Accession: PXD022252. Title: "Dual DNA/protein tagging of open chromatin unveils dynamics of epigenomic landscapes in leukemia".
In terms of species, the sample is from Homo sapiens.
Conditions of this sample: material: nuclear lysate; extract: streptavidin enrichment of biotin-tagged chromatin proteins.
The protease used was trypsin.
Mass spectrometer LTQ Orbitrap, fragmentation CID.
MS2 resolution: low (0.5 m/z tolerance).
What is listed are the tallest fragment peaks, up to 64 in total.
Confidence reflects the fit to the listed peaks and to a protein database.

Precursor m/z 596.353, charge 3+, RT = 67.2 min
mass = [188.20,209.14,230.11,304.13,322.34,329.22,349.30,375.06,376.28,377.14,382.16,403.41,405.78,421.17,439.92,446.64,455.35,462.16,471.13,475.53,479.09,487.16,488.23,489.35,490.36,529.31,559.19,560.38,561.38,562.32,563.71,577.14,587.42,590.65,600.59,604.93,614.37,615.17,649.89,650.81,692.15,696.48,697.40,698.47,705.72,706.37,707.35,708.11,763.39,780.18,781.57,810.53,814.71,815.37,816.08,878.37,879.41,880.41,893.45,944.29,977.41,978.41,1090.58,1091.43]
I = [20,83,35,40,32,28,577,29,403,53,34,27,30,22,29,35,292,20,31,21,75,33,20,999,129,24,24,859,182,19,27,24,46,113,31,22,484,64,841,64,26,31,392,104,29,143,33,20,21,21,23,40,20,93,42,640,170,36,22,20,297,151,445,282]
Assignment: [TMT6plex]-EQYLDVLHALK[TMT6plex]
Confidence: high, 99%
Lower-ranked matches: -
PTMs: a TMT 6/10/11-plex tag on the N-terminus and a TMT 6/10/11-plex tag on K11
Calculated mass: 1786.0395 Da
Share of listed intensity explained: 84%
Bond coverage: 8 of 10
Stretches of unproven order: E1-Q2, Y3-L4
Assigned peaks:
y4++	349.30
y1	376.28
y1 13C	377.14
y5++	405.78
y6++	455.35
b2	487.16
y2	489.35
y2 13C	490.36
y3	560.38
y3 13C	561.38
parent-H2O+++	590.65
b8++	614.37
b9++	649.89
y4	697.40
y4 13C	698.47
b4	763.39
y5	810.53
b5	878.37
b5 13C	879.41
b6	977.41
b6 13C	978.41
b7	1090.58
b7 13C	1091.43